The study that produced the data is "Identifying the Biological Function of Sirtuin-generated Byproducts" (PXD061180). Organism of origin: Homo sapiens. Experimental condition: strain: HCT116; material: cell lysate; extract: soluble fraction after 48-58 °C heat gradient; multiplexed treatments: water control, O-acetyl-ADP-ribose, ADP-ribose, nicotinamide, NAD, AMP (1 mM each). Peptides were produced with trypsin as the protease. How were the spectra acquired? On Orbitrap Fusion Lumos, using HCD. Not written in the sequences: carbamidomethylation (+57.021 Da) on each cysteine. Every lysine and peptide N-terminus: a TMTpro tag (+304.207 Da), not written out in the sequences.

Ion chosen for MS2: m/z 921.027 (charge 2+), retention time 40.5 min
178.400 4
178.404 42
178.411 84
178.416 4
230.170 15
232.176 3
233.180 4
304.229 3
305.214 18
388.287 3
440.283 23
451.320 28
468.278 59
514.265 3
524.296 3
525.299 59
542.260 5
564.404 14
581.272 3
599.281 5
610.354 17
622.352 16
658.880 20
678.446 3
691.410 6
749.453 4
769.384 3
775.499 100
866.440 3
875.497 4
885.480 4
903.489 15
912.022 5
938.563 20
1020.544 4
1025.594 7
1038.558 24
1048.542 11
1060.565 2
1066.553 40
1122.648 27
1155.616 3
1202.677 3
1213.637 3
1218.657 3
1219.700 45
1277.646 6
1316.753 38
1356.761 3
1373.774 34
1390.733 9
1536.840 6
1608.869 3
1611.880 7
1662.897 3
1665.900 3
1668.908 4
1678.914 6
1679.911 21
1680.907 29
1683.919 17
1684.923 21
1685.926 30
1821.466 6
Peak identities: 451.32 = y1 +K, 564.40 = y2 +L, 678.45 = y3 +N, 775.50 = y4 +P, 938.56 = y5 +Y, 1025.59 = y6 +S, 1122.65 = y7 +P, 1219.70 = y8 +P, 610.35 = y8++, 1316.75 = y9 +P, 658.88 = y9++, 1373.77 = y10 +G, 468.28 = b1 +Y, 525.30 = b2 +G, 622.35 = b3 +P, 903.49 = b6 +PPS, 1066.55 = b7 +Y, 1277.65 = b9 +PN, 1390.73 = b10 +L, 1202.68 = y8-NH3, 885.48 = b6-H2O, 1048.54 = b7-H2O, 440.28 = a1, 875.50 = a6, 1038.56 = a7, 912.02 = prec-H2O++, 542.26 = internal PPPSY, 305.21 = tag ion
First choice: YGPPPSYPNLK (secure)
Modifications: only the fixed ones | Elemental formula: C75[13C]14H135N15[15N]4O22 | Theoretical neutral mass: 1840.0380 Da | Share of listed intensity explained: 64% | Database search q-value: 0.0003 | Protein: Splicing factor 3B subunit 2 (SF3B2, Q13435) | Residues: 639-649 | Species: Homo sapiens | Neutral mass: 1840.039 Da